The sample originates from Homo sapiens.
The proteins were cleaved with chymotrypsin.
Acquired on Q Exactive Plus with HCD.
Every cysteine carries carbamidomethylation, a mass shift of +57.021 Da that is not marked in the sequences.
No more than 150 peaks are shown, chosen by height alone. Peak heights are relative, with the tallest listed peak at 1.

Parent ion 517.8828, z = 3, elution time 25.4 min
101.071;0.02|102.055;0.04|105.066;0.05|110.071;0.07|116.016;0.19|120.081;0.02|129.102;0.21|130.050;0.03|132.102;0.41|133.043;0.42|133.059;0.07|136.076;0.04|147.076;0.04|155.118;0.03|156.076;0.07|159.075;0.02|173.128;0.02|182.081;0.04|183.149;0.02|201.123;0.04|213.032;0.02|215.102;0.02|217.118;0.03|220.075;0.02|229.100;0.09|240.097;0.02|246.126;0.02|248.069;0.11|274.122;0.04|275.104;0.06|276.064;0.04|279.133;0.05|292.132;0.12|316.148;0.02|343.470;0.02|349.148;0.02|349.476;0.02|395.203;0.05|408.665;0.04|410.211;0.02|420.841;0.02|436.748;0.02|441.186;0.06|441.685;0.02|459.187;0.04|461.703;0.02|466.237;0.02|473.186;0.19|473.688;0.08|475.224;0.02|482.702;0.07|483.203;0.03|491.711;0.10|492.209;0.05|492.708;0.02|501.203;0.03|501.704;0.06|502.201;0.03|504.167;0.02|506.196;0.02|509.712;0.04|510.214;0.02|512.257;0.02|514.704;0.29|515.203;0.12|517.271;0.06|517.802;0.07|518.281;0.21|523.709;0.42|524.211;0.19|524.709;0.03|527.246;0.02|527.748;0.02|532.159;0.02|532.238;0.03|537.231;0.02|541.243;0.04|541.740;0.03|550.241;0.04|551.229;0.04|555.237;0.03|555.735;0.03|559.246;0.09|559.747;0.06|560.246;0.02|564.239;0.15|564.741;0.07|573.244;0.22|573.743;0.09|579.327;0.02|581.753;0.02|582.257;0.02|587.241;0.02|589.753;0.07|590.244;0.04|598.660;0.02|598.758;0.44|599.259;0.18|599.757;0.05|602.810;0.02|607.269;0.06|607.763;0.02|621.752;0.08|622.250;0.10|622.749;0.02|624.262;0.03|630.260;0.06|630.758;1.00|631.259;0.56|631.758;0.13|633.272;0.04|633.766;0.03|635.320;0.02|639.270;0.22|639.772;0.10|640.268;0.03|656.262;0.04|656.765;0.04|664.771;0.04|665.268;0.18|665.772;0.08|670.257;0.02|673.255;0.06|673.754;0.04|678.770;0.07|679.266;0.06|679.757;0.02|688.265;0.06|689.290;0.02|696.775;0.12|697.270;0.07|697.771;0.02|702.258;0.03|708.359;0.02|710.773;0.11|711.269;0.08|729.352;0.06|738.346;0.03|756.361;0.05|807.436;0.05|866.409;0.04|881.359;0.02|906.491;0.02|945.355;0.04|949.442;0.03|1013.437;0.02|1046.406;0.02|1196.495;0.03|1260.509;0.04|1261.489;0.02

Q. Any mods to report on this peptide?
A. Yes - oxidation on M3.

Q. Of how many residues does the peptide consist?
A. 12 amino acid residues.

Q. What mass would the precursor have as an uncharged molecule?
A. From (m/z − 1.00728) × 3 we get 1550.627 Da.

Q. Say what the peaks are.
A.
132.102,y1
292.132,y2
607.269,y5
248.069,b2
532.159,b4
688.265,b5
408.665,b6^2
945.355,b7
473.186,b7^2
1046.406,b8
523.709,b8^2
573.244,b9^2
1260.509,b10
630.758,b10^2
710.773,b11^2
274.122,y2-18
624.262,b5-64
670.257,b5-18
514.704,b8-18^2
564.239,b9-18^2
621.752,b10-18^2
622.250,b10-17^2
702.258,b11-17^2
220.075,a2
504.167,a4
173.128,int(TV-28)
201.123,int(TV)
215.102,int(VD)
276.064,int(DC)
316.148,int(TVD)
101.071,immonium Q
102.055,immonium E
110.071,immonium H
133.043,immonium C(cam)
473.688,b7^2 isotope
515.203,b8-18^2 isotope
524.211,b8^2 isotope
524.709,b8^2 2nd isotope
564.741,b9-18^2 isotope
573.743,b9^2 isotope
622.749,b10-17^2 isotope
631.259,b10^2 isotope
631.758,b10^2 2nd isotope
711.269,b11^2 isotope

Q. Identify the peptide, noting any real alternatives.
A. SCM(ox)HRQETVDCL
Reliability: 98%

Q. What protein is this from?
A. Calcium/calmodulin-dependent protein kinase type II subunit alpha (CAMK2A, Q9UQM7), residues 279 to 290.